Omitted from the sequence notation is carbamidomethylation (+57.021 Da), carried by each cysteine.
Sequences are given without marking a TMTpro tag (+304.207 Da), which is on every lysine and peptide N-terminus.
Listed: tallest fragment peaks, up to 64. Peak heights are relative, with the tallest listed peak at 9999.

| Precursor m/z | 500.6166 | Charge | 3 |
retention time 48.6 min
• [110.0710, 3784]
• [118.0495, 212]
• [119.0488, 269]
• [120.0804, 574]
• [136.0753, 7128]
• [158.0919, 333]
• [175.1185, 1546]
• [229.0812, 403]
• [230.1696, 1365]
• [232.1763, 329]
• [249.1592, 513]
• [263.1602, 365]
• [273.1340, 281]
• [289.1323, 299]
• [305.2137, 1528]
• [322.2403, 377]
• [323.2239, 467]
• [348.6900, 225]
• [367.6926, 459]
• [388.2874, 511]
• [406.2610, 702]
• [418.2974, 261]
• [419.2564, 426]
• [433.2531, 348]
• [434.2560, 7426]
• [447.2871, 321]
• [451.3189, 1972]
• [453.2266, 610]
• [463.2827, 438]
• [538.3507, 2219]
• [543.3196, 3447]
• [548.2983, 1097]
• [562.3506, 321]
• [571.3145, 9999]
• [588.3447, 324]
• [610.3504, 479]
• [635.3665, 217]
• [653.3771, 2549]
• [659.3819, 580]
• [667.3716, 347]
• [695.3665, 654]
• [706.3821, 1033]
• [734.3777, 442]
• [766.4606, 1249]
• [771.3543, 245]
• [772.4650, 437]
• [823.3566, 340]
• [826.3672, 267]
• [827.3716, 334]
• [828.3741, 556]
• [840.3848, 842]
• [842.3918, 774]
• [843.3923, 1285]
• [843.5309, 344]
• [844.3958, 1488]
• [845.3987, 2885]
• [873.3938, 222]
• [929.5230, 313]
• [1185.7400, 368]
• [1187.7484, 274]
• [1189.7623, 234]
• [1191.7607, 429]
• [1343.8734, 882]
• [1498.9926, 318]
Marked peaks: 571.3145 b2 | 434.2560 b1 | 136.0753 imm Y | 110.0710 imm H | 543.3196 a2 | 653.3771 y3 | 538.3507 y2 | 451.3189 y1 | 305.2137 cleaved tag | 766.4606 y4 | 706.3821 a3 | 406.2610 a1 | 367.6926 b3(2+) | 734.3777 b3 | 929.5230 y5 | 635.3665 y3-H2O
Shortlist:
1) EHYLDSK (prob. 99%)
Modified residues: only the fixed ones; Calculated monoisotopic mass: 1498.8277 Da; Precursor mass error: +0.2 ppm; Share of listed intensity explained: 62%; Bonds covered: 6 of 6; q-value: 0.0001; Neutral mass: 1498.828 Da; Order not shown by the fragments: none

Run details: Source organism: Mus musculus. The sample: material: chondrocytes; extract: total protein (unenriched); fraction: 11. Cleaved with trypsin. Spectra from Orbitrap Fusion Lumos.